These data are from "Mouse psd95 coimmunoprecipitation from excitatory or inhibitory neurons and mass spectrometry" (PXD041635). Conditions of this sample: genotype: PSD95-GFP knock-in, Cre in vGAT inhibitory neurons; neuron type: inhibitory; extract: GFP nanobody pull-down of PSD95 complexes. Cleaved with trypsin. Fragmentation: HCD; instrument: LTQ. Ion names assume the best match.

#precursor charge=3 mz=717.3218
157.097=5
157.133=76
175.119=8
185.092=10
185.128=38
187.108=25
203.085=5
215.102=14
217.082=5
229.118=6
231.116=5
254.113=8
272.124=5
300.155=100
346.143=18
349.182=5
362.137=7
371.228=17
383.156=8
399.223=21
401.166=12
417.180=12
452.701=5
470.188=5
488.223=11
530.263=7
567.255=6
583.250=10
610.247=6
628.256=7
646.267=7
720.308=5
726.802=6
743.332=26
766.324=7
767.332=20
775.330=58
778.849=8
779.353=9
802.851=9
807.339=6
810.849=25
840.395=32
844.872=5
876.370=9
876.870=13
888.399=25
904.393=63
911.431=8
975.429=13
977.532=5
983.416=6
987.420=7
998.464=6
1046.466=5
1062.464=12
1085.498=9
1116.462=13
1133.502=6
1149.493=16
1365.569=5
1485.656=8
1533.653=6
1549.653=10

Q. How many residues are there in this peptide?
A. 21 residues long.

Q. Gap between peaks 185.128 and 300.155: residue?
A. It works out to 115.027, which fits aspartate (D) (residue mass 115.027).

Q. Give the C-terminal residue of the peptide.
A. R, arginine.

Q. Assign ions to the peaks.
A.
300.155,b3
157.133,a2
904.393,y8
775.330,y15^2
185.128,b2
840.395,y8-CH4SO
743.332,y15-CH4SO^2
187.108,int(DV-CO)
810.849,y16^2
399.223,b4
346.143,int(DVM)
371.228,a4
1149.493,y11
215.102,int(DV)
876.870,y17^2+i
975.429,y9
417.180,int(DVMA)
1062.464,y10
401.166,int(PSSE)
488.223,y9^2
1549.653,y15
185.092,int(PS)
583.250,y5
876.370,y17^2
1085.498,y11-CH4SO
779.353,y16-CH4SO^2+i
175.119,y1
254.113,int(PSS-H2O)
911.431,y9-CH4SO
1485.656,y15-CH4SO
778.849,y16-CH4SO^2
530.263,b5
766.324,y15-H2O^2
807.339,y7
229.118,int(ID)
998.464,y10-CH4SO
726.802,y14^2
983.416,y19^2
203.085,int(MA)
217.082,int(SE)
231.116,int(VM)
720.308,y6
349.182,y3
452.701,y8^2
272.124,int(PSS)
157.097,int(PS-CO)
1365.569,y13

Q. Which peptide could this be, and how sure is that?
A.
  AIDVMAPSSESSAPSHSM(+15.99)SSR	firm, 99%